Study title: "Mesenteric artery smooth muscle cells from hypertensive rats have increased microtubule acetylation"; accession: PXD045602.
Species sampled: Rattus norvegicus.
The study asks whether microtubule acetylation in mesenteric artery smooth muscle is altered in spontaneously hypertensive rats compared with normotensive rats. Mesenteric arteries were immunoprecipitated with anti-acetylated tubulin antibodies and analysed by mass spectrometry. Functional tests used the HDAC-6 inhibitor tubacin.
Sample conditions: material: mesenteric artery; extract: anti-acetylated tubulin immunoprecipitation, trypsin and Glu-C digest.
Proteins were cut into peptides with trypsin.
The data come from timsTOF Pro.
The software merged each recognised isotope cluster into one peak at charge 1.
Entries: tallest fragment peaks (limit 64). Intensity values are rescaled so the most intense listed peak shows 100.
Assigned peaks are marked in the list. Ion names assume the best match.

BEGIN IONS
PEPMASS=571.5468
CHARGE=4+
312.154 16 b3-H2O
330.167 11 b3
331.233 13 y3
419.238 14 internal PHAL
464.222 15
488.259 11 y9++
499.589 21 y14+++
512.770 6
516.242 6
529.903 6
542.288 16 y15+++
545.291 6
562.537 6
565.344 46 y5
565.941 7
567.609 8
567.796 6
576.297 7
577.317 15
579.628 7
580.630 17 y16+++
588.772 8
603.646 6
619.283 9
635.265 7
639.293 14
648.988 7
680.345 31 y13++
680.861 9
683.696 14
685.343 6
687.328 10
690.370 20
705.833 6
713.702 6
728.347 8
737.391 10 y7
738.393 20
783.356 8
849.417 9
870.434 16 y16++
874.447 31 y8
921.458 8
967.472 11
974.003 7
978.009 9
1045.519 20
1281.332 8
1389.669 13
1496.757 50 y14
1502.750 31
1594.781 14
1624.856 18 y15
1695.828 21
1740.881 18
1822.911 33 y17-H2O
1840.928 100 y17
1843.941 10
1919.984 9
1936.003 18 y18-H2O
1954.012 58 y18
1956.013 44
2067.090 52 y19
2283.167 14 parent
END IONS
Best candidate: DTLLTN(deam)KHVVDATHGDPHALK, probable
Modifications: deamidation on N6 | Elemental formula: C99H159N29O33 | Monoisotopic mass: 2282.1655 Da | Precursor mass error: -3.2 ppm | Matched intensity: 55% | Cleavages seen: 12 of 20 | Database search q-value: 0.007 | From protein: Glutamyl endopeptidase (sspA, P0C1U8) | Protein's organism: Staphylococcus aureus | Observed mass: 2282.158 Da | Order taken from the database: D1-T2, V9-A12, G15-D16, P17-H18, A19-K21